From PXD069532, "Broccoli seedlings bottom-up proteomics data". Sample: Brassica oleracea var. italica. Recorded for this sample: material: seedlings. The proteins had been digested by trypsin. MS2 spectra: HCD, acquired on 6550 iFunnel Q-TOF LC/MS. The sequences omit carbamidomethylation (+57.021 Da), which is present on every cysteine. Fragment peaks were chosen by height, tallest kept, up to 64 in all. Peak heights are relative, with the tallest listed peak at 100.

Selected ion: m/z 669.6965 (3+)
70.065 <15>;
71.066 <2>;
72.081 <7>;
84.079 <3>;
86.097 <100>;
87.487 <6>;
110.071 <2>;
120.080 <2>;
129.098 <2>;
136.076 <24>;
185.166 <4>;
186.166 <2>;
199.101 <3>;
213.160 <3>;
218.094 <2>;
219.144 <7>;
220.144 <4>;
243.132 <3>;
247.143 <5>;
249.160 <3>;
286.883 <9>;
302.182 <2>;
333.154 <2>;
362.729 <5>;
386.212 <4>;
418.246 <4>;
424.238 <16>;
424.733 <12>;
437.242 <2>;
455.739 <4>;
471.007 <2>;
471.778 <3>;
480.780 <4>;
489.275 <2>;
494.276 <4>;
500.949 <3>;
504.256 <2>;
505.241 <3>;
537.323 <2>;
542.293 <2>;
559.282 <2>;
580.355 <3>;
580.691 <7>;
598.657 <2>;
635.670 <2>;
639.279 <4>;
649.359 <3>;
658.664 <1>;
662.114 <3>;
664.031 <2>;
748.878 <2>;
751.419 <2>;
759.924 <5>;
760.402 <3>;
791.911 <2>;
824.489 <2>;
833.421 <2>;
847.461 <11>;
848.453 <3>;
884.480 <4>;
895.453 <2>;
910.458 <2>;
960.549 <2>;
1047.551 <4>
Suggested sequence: FVIEPQGLYLPTFLNAGK (prob. 90%)
Formula: C97H147N21O25; Precursor mass error: -10.0 ppm; Protein match: 11S globulin (BOLC5T29001H, A0A3P6F2H2); Observed mass: 2006.068 Da
Annotation: 86.097 imm. L/I, 136.076 imm. Y, 424.238 y8^2+, 70.065 imm. P, 847.461 y8, 72.081 imm. V, 247.143 b2, 759.924 y14^2+, 884.480 b8, 185.166 int VI-CO, 480.780 y9^2+, 1047.551 b9, 471.778 y9-H2O^2+, 649.359 y6, 243.132 int IE, 213.160 int VI, 960.549 y9, 120.080 imm. F, 489.275 b4, 664.031 precursor-NH3^3+, 751.419 y14-NH3^2+